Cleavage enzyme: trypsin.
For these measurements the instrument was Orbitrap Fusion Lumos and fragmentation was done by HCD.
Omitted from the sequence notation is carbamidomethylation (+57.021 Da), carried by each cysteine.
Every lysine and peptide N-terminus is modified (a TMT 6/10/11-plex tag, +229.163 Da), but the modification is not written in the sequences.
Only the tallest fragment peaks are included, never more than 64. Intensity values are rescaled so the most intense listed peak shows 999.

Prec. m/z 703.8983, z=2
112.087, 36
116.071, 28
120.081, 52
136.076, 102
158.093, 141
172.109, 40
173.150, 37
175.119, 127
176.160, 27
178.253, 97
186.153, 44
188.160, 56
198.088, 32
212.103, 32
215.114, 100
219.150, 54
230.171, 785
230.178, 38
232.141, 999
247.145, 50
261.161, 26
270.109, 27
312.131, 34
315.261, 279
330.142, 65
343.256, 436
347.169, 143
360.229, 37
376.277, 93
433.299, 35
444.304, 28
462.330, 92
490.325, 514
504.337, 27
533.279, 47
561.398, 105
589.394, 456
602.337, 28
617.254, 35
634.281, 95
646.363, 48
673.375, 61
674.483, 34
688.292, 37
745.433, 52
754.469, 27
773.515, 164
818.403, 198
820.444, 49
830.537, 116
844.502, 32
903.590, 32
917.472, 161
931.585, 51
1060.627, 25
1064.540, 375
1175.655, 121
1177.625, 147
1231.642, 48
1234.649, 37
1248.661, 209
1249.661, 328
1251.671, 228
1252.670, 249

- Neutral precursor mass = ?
  1405.782 Da. Working: subtract the proton mass 1.00728 from the m/z, then multiply by 2.

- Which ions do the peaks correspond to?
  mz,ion
175.119,y1
232.141,y2
347.169,y3
634.281,y6
818.403,y8
917.472,y9
1064.540,y10
343.256,b1
490.325,b2
589.394,b3
773.515,b5
830.537,b6
931.585,b7
1060.627,b8
1175.655,b9
158.093,y1-NH3
215.114,y2-NH3
330.142,y3-NH3
617.254,y6-NH3
688.292,y7-NH3
315.261,a1
462.330,a2
561.398,a3
903.590,a7
219.150,internal FV-CO
247.145,internal FV
360.229,internal FVL
112.087,immonium R-NH3
120.081,immonium F
230.171,intact tag

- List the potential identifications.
  #1 LFVLAGTEDGR, confident, 99%

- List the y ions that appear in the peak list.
  y1, y2, y3, y6, y8, y9 and y10.

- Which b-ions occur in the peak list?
  b1, b2, b3, b5, b6, b7, b8 and b9.